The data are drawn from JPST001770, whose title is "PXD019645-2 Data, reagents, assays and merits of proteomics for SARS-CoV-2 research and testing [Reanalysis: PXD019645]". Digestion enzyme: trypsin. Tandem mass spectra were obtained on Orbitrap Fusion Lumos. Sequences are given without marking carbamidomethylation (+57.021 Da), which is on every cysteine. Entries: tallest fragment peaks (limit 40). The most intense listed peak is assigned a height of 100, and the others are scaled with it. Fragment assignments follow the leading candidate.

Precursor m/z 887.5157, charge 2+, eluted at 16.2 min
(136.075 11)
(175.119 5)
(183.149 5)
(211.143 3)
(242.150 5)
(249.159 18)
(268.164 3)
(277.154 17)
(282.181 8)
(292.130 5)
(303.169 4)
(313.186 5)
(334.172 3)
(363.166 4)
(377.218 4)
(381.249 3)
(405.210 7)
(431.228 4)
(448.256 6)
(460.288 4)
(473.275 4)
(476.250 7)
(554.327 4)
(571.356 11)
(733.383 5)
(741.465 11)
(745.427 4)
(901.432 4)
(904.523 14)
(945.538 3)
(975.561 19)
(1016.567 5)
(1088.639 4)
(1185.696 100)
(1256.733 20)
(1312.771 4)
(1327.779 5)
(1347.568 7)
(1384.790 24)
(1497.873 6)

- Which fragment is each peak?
  175.119 (y1 +R) | 571.356 (y5) | 741.465 (y7 +GL) | 904.523 (y8 +Y) | 975.561 (y9 +A) | 1088.639 (y10 +I) | 1185.696 (y11 +P) | 1256.733 (y12 +A) | 1327.779 (y13 +A) | 1384.790 (y14 +G) | 1497.873 (y15 +I) | 277.154 (b2 +YL) | 554.327 (y5-NH3) | 249.159 (a2) | 183.149 (internal PI-CO) | 211.143 (internal PI) | 242.150 (internal IGA) | 268.164 (internal GLP) | 282.181 (internal API) | 292.130 (internal AYG) | 313.186 (internal IGAA) | 405.210 (internal IAYG) | 431.228 (internal YGLP) | 136.075 (immonium Y)

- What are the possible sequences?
  - YLIGAAPIAYGLPVSLR	high

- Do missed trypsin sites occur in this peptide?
  No site was missed.

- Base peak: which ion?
  m/z 1185.696, ion y11, the last 11 residues (PIAYGLPVSLR), charge 1+.